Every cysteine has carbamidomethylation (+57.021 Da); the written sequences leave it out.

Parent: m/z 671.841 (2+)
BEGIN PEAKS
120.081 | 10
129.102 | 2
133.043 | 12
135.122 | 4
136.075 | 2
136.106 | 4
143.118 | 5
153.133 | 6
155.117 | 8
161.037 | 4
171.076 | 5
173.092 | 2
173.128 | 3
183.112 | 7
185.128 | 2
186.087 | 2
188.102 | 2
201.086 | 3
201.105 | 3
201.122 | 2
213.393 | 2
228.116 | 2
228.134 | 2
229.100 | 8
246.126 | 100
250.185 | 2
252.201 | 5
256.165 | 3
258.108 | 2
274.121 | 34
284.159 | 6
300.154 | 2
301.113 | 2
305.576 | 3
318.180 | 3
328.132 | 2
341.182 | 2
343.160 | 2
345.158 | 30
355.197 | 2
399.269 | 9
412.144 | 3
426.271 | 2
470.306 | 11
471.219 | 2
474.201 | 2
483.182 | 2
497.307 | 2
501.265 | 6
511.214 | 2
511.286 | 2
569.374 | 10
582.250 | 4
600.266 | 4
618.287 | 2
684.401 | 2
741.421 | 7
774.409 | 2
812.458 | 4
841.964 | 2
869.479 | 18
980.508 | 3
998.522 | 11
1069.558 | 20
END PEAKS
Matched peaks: 246.13 a2, 274.12 b2, 345.16 b3, 1069.56 y11, 869.48 y9, 133.04 a1, 998.52 y10, 470.31 y4, 120.08 immonium F, 569.37 y5, 399.27 y3, 741.42 y7, 153.13 y1, 252.20 y2, 135.12 y1-H2O, 136.11 y1-NH3, 812.46 y8, 980.51 y10-H2O, 318.18 int. VAF, 201.09 int. AE, 258.11 int. AEG, 301.11 int. GAGD, 474.20 b4, 173.09 int. AE-CO, 185.13 int. LA, 343.16 int. AGDV, 186.09 int. GAG, 684.40 y6
Suggested sequence: CLAEGAGDVAFVK(+6) (confident)
Modifications: a heavy SILAC label on K13 | Formula: C52[13C]6H93N15O19S | Calculated mass: 1341.6694 Da | Source protein: Melanotransferrin (Meltf, Q9R0R1) | Location: 216-228 | Protein's organism: Mus musculus | Measured neutral mass: 1341.667 Da

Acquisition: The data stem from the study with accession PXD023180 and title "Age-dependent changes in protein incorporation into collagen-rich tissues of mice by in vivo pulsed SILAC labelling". Organism of origin: Mus musculus. Sample conditions: treatment: pulsed SILAC heavy lysine diet. Protease for the digest: trypsin. Which fragmentation method? HCD.